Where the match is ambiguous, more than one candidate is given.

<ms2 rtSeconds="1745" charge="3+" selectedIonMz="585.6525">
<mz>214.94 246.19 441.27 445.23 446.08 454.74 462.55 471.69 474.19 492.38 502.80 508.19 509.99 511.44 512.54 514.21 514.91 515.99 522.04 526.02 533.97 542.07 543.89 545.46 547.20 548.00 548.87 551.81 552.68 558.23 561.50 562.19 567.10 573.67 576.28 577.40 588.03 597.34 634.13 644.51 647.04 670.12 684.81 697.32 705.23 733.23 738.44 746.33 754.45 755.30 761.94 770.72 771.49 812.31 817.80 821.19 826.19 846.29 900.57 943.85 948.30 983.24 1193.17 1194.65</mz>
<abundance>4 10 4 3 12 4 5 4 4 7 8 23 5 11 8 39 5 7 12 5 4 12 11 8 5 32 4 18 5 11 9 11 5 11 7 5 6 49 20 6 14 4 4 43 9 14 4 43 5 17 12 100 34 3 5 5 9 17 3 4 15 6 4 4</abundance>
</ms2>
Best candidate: LTM[+15.9949]TVPIHLVGSEDVK (prob. 99%)
Calculated monoisotopic mass: 1753.9284 Da; Error: +4.1 ppm; Intensity explained: 58%; Bond coverage: 10 of 15; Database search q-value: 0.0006; Protein: Large ribosomal subunit protein bL25 (rplY, A0A2T5IE17); Location: 99-114; Taxon: Trichococcus patagoniensis; Precursor neutral mass: 1753.936 Da; Order not shown by the fragments: P6-I7, G11-D14, V15-K16
Peak identities: 770.72 y14^2, 597.34 y11^2, 697.32 y13^2, 746.33 b14-H2O^2, 514.21 y14^3, 548.00 y15^3, 634.13 y6, 846.29 y8, 755.30 b14^2, 647.04 y12^2, 733.23 y7, 761.94 y14-H2O^2, 446.08 b8-H2O^2 or b4-NH3, 562.19 b5, 246.19 y2, 561.50 b10^2, 502.80 b9-H2O^2, 492.38 y9^2, 214.94 b2, 812.31 y15-H2O^2

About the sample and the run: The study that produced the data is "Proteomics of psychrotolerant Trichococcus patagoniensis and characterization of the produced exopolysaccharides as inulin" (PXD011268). Taxonomy: Trichococcus patagoniensis. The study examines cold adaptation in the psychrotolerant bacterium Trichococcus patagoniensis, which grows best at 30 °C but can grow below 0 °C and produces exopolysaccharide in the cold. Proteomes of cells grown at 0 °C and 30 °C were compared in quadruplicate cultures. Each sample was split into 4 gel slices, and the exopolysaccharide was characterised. Sample details: strain: DSM 18806T; material: cells; treatment: growth at 0 °C; extract: French press lysate, in-gel tryptic digest; fraction: gel slice c. Digestion was done with trypsin. Spectra were recorded on LTQ Orbitrap using CID fragmentation. Fragments were measured at unit resolution, so match them within 0.5 m/z.